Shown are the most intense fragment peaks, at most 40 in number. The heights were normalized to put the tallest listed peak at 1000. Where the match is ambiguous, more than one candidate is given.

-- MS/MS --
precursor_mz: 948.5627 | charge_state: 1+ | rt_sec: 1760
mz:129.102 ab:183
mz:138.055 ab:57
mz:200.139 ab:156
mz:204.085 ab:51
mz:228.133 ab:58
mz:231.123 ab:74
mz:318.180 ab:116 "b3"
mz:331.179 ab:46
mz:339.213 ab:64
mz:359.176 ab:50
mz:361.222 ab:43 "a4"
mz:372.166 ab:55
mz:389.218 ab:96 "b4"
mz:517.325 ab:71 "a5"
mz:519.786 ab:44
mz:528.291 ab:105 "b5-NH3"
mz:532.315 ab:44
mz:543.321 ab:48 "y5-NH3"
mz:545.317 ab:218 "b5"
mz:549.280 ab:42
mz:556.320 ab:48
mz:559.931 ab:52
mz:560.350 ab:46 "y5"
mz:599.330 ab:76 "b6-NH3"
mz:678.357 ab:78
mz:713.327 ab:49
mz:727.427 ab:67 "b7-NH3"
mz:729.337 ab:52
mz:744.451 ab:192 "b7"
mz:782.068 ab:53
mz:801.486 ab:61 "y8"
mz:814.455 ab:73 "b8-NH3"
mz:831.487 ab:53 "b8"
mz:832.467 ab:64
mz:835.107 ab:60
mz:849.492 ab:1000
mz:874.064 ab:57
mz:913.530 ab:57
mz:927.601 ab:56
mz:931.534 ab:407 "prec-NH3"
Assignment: FGLARAKSV - almost certain
PTMs: none; Molecular formula: C43H73N13O11; Bonds covered: 6 of 8; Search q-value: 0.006

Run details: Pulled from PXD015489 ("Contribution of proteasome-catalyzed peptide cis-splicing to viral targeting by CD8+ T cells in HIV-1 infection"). Sample organism: Homo sapiens. Sample details: strain: C8166; material: T cell line cells; treatment: uninfected; extract: HLA class I-bound peptides (W6/32 immunoprecipitation). No digest: the peptides were measured without adding a protease. Instrument used: Orbitrap Fusion Lumos.